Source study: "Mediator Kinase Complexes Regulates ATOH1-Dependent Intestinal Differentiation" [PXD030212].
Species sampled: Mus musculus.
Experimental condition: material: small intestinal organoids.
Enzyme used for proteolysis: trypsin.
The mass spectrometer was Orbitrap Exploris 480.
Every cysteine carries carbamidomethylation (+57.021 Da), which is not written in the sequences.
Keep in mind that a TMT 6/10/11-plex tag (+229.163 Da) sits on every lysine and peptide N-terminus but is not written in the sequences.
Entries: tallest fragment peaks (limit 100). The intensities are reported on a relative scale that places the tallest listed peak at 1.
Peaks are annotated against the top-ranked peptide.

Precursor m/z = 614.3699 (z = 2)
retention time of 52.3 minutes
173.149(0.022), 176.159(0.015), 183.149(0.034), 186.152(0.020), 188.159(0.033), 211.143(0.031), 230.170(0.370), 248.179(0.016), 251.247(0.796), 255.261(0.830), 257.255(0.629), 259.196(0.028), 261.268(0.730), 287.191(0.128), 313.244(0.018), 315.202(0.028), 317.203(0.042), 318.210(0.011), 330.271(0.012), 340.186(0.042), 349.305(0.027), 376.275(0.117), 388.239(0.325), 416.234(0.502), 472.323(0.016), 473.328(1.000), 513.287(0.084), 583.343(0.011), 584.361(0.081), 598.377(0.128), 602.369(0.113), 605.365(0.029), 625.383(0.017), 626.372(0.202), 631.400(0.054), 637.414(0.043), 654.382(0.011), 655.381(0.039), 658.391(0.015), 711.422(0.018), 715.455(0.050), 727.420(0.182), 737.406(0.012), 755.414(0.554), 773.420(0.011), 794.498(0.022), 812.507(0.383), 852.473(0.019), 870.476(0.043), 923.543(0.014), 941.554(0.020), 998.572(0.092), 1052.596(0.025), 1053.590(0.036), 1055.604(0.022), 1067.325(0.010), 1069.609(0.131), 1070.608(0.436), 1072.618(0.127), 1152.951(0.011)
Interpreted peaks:
473.328 y2
755.414 b5
416.234 b2
812.507 y5
230.170 tag ion
388.239 a2
626.372 b4
727.420 a5
287.191 b1
598.377 a4
376.275 y1
602.369 y3
513.287 b3
584.361 y3-H2O
715.455 y4
340.186 internal Q(deam)PL
183.149 internal PL-CO
211.143 internal PL
605.365 p-H2O++
259.196 a1
794.498 y5-H2O
941.554 y6
852.473 b6
923.543 y6-H2O
737.406 b5-H2O
First choice: GQ(deam)PLEPK 0.99
PTMs: deamidation on Q2
Chemical formula: C50[13C]8H96N10[15N]2O16
Matched intensity: 50%
Observed mass: 1226.725 Da
Order not shown by the fragments: none